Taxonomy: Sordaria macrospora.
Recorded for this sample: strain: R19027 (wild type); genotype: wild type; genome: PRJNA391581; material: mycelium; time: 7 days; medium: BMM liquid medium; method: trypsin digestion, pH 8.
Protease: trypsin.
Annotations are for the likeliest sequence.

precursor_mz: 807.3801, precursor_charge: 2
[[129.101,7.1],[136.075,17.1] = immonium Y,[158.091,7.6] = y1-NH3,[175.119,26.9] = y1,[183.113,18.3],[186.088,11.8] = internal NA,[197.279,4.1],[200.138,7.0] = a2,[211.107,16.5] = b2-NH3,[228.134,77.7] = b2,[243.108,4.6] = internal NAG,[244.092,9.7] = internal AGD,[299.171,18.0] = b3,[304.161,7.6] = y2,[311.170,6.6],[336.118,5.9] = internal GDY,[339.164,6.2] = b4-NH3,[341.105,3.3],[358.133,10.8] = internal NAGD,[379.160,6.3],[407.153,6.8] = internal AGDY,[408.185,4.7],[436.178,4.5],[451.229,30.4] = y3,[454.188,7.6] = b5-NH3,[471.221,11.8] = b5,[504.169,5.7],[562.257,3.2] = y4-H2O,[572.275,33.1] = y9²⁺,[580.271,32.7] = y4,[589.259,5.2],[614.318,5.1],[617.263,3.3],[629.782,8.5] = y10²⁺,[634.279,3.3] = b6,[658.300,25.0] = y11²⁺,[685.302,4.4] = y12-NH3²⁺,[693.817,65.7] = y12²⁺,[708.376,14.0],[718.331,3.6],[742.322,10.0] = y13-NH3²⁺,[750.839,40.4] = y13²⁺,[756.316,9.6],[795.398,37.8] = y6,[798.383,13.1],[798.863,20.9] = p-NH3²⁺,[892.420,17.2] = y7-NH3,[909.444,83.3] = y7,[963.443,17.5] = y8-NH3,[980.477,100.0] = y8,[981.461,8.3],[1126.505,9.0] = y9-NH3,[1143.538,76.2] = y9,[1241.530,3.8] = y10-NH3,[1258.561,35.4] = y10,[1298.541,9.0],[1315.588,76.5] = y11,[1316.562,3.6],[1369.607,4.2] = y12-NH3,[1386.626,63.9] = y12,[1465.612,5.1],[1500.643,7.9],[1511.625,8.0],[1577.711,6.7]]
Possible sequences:
- LNAGDYANSKEFER (almost certain, 99%)
PTMs: none | Chemical formula: C69H104N20O25 | Theoretical neutral mass: 1612.7481 Da | Precursor mass error: -1.5 ppm | Bonds covered: 12 of 13 | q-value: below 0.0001 | Taxon: Sordaria macrospora | Neutral mass: 1612.746 Da